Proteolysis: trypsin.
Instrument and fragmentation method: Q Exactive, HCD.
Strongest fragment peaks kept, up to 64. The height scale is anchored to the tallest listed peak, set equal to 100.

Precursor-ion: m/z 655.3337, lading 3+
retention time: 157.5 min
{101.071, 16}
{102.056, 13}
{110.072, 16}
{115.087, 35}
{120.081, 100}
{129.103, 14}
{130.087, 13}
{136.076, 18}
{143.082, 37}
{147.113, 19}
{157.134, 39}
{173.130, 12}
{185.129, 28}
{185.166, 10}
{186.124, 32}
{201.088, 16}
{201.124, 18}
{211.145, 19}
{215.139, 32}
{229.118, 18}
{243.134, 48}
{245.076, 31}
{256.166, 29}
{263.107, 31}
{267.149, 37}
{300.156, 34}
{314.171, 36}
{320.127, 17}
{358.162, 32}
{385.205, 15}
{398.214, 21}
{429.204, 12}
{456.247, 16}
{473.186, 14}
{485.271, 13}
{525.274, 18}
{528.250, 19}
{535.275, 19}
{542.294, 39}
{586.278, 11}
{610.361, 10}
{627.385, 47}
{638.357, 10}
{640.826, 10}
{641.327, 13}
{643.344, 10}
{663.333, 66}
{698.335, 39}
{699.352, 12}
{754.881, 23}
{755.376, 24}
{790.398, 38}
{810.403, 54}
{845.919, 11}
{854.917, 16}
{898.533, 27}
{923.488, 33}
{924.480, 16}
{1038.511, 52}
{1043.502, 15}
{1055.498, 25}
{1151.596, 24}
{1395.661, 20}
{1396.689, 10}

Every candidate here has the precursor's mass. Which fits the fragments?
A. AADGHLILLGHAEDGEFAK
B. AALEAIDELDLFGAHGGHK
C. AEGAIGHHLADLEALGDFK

AALEAIDELDLFGAHGGHK, labeled B. Matching b and y ions: 2 for A, 18 for B and 2 for C.

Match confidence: 99%
Fragment annotation: [(102.06, "imm E"), (110.07, "imm H"), (115.09, "a2"), (120.08, "imm F"), (129.10, "y1-H2O"), (130.09, "y1-NH3"), (143.08, "b2"), (147.11, "y1"), (157.13, "internal AL-CO"), (185.13, "internal AL"), (201.09, "internal EA"), (201.12, "internal ID-CO"), (215.14, "internal LE-CO"), (229.12, "internal ID"), (243.13, "internal LE"), (245.08, "internal DE"), (256.17, "b3"), (267.15, "y2-NH3"), (300.16, "internal AID"), (314.17, "internal ALE"), (358.16, "internal IDE"), (385.21, "b4"), (398.21, "y4"), (456.25, "b5"), (473.19, "internal DELD"), (535.28, "y5"), (640.83, "y12²⁺"), (641.33, "y12²⁺ M+1"), (663.33, "y7"), (698.34, "y13²⁺"), (754.88, "y14²⁺"), (755.38, "y14²⁺ M+1"), (790.40, "y15²⁺"), (810.40, "y8"), (845.92, "y16-H2O²⁺"), (854.92, "y16²⁺"), (923.49, "y9"), (1038.51, "y10"), (1151.60, "y11"), (1395.66, "y13")]